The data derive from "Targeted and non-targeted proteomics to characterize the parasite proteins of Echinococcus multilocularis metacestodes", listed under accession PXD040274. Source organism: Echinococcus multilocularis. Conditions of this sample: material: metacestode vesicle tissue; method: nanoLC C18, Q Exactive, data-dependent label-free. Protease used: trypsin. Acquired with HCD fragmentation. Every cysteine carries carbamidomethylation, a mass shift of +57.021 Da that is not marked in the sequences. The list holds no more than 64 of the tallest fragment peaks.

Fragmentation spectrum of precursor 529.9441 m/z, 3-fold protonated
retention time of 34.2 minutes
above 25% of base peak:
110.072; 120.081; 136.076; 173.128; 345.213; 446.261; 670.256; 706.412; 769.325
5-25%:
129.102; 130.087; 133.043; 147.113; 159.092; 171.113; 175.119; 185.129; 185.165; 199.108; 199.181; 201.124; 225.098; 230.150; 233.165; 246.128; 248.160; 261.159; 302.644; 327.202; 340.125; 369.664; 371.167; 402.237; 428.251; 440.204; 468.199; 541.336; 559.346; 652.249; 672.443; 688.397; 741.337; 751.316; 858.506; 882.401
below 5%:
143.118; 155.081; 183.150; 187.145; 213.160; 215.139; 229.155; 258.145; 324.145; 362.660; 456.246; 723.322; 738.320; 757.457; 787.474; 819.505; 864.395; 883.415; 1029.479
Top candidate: GSWHSDVLFLTPTK
Assignment confidence: very strong, 99%
Theoretical neutral mass: 1586.8093 Da
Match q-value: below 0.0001
Species: Echinococcus multilocularis
Order taken from the database: G1-H4, S5-D6
Peak assignments: 110.07 = immonium H, 120.08 = immonium F, 129.10 = y1-H2O, 130.09 = y1-NH3, 147.11 = y1, 159.09 = immonium W, 171.11 = TP-CO internal, 185.17 = VL-CO internal, 187.15 = LT-CO internal, 199.11 = TP internal, 213.16 = VL internal, 215.14 = LT internal, 225.10 = HS internal, 230.15 = y2-H2O, 233.17 = LF-CO internal, 248.16 = y2, 261.16 = LF internal, 324.15 = WH internal, 327.20 = y3-H2O, 340.13 = HSD internal, 345.21 = y3, 428.25 = y4-H2O, 440.20 = a4, 446.26 = y4, 468.20 = b4, 541.34 = y5-H2O, 559.35 = y5, 652.25 = b6-H2O, 670.26 = b6, 688.40 = y6-H2O, 706.41 = y6, 751.32 = b7-H2O, 769.33 = b7, 819.51 = y7, 864.40 = b8-H2O, 882.40 = b8, 1029.48 = b9